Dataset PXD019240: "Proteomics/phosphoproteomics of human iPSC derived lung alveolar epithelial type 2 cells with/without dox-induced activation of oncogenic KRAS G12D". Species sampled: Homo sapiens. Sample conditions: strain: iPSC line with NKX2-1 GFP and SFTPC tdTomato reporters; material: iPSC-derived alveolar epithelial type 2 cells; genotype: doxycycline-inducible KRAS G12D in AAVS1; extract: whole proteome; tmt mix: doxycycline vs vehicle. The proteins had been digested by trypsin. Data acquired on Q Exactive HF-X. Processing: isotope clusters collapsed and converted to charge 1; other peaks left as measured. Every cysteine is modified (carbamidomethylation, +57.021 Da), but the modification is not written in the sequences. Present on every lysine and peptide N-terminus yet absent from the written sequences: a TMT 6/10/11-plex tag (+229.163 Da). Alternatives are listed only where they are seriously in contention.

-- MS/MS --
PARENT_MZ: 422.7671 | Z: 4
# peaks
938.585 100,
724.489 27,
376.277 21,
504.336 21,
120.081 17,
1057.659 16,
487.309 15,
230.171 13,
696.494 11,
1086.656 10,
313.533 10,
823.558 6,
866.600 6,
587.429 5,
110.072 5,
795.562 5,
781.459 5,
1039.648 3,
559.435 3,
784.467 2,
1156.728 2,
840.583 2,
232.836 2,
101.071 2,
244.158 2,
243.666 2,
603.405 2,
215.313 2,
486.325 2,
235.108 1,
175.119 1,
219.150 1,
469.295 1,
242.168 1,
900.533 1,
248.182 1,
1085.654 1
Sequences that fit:
1. KHVDFVQK, 99%
Modifications: only the fixed ones
Precursor mass error: +0.2 ppm
Intensity explained: 87%
Source protein: Maternal embryonic leucine zipper kinase (MELK, Q14680)
Precursor neutral mass: 1687.039 Da
Order not shown by the fragments: none
Annotated peaks:
376.277 y1
504.336 y2
603.405 y3
587.429 b1
724.489 b2
242.168 b2+++
823.558 b3
938.585 b4
313.533 b4+++
1085.654 b5
486.325 y2-H2O
487.309 y2-NH3
244.158 y2-NH3++
559.435 a1
696.494 a2
795.562 a3
1057.659 a5
101.071 imm. Q
110.072 imm. H
120.081 imm. F
230.171 tag ion